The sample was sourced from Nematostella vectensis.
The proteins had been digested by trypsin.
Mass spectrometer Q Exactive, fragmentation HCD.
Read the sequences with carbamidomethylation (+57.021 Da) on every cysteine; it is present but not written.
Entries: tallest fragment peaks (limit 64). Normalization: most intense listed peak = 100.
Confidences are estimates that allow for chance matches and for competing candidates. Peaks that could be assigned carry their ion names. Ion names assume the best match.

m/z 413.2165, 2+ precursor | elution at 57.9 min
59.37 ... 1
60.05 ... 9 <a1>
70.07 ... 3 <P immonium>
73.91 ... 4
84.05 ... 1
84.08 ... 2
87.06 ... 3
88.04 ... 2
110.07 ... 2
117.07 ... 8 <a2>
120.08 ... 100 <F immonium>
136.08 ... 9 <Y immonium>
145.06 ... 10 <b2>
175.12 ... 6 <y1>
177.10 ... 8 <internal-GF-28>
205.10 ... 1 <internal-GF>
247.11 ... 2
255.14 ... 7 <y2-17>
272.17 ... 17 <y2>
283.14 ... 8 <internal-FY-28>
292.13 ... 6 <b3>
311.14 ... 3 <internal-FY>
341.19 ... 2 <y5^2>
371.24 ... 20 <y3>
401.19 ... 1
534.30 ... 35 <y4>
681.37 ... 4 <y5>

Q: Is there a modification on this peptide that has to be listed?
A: Nope.

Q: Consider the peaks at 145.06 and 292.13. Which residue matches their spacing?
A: The spacing of 147.07 matches phenylalanine (F), whose residue mass is 147.07.

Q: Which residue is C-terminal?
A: R = arginine.

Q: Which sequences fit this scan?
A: SGFYVPR
Certainty: 99%

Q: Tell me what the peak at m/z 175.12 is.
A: Peak m/z 175.12 -> y1: the last residue (R), charge 1+.